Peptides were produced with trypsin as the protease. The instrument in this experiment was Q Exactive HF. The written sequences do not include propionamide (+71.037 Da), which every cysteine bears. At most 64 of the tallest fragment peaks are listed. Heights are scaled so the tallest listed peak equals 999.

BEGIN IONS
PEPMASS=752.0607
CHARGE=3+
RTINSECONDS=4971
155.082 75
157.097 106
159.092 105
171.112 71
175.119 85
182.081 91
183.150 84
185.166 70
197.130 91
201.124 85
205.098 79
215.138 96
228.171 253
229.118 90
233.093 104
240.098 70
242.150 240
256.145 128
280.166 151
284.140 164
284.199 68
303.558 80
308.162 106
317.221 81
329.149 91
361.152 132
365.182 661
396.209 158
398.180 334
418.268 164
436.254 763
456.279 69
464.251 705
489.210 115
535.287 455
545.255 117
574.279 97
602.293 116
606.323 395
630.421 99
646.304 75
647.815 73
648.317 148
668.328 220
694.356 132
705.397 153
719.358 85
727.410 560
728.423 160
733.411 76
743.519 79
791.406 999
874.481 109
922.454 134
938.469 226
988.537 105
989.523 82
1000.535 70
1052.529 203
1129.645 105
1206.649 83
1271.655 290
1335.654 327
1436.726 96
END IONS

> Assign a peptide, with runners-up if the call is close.
[Gln->pyro-Glu]-QPVGVAAVITPWNFPSAM[Oxidation]ITR [firm, 99%]

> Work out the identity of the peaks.
157.097 int VG; 159.092 imm W; 171.112 int VA; 175.119 y1; 197.130 int PV; 215.138 int IT; 242.150 int VAA; 256.145 int PW-CO; 280.166 a3; 284.140 int PW; 284.199 int AVI; 308.162 b3; 365.182 b4; 396.209 y7^2; 398.180 int PWN; 436.254 a5; 464.251 b5; 535.287 b6; 545.255 int PWNF; 606.323 b7; 668.328 y11^2; 694.356 y6; 705.397 b8; 727.410 y7-CH4SO; 791.406 y7; 874.481 y8-CH4SO; 938.469 y8; 1052.529 y9; 1271.655 y11-CH4SO; 1335.654 y11

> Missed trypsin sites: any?
Missed sites: 0.

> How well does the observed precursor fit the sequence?
The calculated m/z equals 752.0611; accordingly, the error equals -0.6 ppm.

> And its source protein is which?
Succinate-semialdehyde dehydrogenase (ALDH5A1, A0AAA9TXM1), residues 184 to 204.

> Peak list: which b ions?
b3, b4, b5, b6, b7 and b8.